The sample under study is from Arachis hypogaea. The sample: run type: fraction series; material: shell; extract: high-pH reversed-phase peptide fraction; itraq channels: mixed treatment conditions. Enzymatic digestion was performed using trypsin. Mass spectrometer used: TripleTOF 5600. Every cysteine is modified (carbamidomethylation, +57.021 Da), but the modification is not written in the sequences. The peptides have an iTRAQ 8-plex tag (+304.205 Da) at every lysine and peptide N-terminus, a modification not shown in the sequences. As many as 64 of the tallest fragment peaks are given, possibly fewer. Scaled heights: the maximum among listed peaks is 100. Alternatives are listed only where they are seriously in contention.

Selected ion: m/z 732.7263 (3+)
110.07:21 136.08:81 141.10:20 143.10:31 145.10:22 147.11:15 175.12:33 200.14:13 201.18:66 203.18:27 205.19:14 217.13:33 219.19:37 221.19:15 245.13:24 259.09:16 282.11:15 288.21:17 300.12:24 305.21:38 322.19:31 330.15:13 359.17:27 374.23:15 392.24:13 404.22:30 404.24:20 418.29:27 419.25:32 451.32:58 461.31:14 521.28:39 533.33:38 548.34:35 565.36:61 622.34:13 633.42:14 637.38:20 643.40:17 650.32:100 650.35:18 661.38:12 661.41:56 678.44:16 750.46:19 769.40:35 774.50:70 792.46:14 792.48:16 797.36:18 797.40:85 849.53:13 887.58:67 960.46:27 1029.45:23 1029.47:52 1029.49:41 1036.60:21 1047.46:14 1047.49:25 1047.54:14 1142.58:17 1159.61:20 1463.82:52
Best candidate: SEEFYSLPFNLNK
Conf.: 99%
Other contenders: none
Modified residues: only the fixed ones | Molecular formula: C88[13C]14H154N22[15N]2O29 | Monoisotopic mass: 2195.1724 Da | Share of listed intensity explained: 42% | Bonds covered: 11 of 12 | Order taken from the database: P8-F9
Annotated peaks: {"136.08": "immonium Y", "305.21": "whole tag", "359.17": "PFN internal", "392.24": "b1", "451.32": "y1", "521.28": "b2", "548.34": "y2-NH3", "565.36": "y2", "622.34": "a3", "650.32": "b3", "661.41": "y3-NH3", "678.44": "y3", "769.40": "a4", "792.48": "y4", "797.40": "b4", "960.46": "b5", "1029.49": "b6-H2O", "1036.60": "y6", "1047.49": "b6", "1142.58": "b7-H2O"}